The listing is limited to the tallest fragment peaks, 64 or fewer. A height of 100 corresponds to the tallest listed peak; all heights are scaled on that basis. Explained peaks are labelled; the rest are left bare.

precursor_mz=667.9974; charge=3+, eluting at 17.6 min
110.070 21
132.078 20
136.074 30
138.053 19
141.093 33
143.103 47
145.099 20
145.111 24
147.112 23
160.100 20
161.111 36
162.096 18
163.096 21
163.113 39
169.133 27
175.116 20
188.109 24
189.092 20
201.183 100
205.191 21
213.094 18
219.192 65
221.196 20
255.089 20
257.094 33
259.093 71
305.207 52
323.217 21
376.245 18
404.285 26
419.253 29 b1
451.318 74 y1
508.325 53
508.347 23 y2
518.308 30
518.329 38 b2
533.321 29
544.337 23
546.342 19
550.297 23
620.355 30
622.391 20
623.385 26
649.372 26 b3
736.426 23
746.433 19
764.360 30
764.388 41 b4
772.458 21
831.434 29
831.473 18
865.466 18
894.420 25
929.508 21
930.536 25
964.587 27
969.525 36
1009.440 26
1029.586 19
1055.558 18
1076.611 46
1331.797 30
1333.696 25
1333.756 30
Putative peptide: [iTRAQ8plex]-NVMDMNQEDIGK[iTRAQ8plex] - probable
Modifications: an iTRAQ 8-plex tag on the N-terminus and an iTRAQ 8-plex tag on K12
Formula: C69[13C]14H140N22[15N]2O28S2
Theoretical neutral mass: 2001.0121 Da
Error: -20.8 ppm
Matched intensity: 12%
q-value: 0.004
Order not shown by the fragments: M5-I10

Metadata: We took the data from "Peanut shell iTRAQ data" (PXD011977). The sample is from Arachis hypogaea. Experimental condition: run type: fraction series; material: shell; extract: high-pH reversed-phase peptide fraction; itraq channels: mixed treatment conditions. The protease here was trypsin. Acquired on TripleTOF 5600.